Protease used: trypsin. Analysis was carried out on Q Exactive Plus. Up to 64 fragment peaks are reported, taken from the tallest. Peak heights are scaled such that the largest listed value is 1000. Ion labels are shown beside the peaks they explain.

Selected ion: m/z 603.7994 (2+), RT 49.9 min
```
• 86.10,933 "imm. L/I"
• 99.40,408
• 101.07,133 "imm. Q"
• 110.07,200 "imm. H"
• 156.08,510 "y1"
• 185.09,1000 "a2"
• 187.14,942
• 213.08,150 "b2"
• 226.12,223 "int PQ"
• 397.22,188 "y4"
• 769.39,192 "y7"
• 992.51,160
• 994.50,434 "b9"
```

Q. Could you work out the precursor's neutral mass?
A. Multiplying (m/z − 1.00728) by 2 gives a neutral mass of 1205.584 Da.

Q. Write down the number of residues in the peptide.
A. 11 residues.

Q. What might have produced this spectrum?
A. DPPQWSVLAGH
Confidence: near certain
Could also be: n/a

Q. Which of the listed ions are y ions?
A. y1, y4 and y7.